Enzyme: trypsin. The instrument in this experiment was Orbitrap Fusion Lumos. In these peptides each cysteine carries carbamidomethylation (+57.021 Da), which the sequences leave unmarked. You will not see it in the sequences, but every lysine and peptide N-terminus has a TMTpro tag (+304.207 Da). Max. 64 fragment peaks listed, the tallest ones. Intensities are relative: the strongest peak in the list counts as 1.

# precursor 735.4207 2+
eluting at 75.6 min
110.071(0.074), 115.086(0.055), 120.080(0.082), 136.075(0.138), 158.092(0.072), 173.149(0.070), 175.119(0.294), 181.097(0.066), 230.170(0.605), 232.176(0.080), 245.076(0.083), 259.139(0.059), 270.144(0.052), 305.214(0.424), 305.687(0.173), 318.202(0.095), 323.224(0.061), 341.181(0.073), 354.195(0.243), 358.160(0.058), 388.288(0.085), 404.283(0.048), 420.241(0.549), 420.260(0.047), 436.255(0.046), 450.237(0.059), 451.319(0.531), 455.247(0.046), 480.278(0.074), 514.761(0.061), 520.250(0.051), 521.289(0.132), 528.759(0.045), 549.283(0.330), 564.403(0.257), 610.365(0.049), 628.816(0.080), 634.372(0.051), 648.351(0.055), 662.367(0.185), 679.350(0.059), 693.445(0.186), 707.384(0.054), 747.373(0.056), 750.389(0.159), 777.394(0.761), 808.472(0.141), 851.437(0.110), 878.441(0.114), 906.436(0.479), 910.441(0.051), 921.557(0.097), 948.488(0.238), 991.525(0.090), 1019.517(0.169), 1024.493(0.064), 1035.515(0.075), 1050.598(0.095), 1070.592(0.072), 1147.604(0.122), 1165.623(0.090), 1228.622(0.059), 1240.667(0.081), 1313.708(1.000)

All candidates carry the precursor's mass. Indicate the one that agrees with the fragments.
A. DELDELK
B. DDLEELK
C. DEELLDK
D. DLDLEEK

The peptide is DELDELK (A).

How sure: 99%
Matched peaks: 305.214 (intact tag), 358.160 (internal ELD), 420.241 (b1), 451.319 (y1), 521.289 (a2), 549.283 (b2), 564.403 (y2), 634.372 (a3), 662.367 (b3), 693.445 (y3), 777.394 (b4), 808.472 (y4), 878.441 (a5), 906.436 (b5), 921.557 (y5), 991.525 (a6), 1019.517 (b6), 1050.598 (y6)